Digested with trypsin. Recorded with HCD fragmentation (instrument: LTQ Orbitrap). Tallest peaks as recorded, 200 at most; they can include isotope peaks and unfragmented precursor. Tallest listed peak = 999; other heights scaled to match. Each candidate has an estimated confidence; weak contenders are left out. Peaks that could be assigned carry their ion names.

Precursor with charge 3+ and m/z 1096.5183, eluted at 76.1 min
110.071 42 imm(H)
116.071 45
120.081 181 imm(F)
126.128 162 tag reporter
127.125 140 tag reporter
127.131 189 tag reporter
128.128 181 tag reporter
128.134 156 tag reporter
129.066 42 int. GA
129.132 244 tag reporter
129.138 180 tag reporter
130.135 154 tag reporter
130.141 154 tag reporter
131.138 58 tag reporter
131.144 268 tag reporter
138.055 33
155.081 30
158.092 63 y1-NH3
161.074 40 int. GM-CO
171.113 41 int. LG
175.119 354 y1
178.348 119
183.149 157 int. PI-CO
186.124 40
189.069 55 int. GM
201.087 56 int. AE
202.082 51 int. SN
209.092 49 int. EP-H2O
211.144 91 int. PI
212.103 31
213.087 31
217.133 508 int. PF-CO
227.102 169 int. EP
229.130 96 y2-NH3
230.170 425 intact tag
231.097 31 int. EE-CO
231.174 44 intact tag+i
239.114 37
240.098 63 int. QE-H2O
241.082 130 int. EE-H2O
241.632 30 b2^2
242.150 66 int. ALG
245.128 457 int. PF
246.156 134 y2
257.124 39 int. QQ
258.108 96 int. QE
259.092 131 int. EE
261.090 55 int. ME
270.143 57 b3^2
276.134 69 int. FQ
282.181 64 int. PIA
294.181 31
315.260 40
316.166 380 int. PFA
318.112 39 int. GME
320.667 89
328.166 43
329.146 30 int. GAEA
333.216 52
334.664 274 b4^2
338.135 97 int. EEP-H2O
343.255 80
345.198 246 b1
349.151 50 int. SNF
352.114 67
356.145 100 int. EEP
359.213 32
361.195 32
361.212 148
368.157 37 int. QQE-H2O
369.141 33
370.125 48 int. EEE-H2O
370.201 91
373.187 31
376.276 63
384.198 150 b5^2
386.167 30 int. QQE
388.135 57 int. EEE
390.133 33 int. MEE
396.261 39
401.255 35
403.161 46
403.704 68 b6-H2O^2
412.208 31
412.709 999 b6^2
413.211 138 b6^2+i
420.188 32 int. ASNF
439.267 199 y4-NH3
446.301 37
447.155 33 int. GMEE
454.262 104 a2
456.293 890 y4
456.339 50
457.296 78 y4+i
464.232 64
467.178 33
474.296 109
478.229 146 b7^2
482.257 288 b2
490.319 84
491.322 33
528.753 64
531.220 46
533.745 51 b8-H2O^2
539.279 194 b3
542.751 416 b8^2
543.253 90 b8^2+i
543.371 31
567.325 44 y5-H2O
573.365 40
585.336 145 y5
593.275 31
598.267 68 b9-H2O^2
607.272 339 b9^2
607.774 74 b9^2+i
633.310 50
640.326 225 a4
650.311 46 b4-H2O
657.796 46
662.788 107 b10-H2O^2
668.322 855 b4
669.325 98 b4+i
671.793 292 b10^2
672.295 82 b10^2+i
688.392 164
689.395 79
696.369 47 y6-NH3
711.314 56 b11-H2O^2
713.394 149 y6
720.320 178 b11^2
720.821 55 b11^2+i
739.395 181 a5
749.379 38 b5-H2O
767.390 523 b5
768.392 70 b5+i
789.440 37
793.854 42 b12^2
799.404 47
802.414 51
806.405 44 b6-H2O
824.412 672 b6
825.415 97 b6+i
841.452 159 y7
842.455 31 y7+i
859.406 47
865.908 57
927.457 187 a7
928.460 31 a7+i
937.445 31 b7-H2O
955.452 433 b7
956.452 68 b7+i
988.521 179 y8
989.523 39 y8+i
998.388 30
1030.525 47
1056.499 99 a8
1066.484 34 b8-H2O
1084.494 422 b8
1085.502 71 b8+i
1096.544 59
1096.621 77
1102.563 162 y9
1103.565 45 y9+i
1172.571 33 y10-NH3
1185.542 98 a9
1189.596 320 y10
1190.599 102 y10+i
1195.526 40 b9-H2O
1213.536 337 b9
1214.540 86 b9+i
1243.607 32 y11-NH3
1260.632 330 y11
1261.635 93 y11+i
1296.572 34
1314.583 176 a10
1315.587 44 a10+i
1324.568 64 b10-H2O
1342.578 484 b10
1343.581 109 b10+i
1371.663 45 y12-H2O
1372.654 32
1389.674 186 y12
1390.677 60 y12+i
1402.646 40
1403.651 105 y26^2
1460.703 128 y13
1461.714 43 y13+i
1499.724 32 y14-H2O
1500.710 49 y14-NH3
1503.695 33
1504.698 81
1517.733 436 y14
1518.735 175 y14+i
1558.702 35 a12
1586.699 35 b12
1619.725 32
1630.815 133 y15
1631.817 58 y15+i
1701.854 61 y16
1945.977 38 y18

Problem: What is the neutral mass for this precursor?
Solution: 3286.533 Da; that is (m/z − 1.00728) times 3.

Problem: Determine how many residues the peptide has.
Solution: Residue count: 28.

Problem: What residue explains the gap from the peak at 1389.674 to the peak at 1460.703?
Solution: It works out to 71.029, which fits alanine (A) (residue mass 71.037).

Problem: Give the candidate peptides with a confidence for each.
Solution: [TMT6plex]-DHGEVGMEEEPFALGAEASNFQQEPIAR
Estimated probability: 99%

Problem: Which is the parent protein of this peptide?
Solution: Synaptopodin (Synpo, Q8CC35, Mus musculus), residues 641 to 668.

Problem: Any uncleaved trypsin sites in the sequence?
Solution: No site was missed.

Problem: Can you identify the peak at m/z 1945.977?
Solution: Peak at m/z 1945.977, assigned y18: the last 18 residues (PFALGAEASNFQQEPIAR), charge 1+.

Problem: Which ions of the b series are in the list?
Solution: b1, b2, b3, b4, b5, b6, b7, b8, b9, b10, b11 and b12.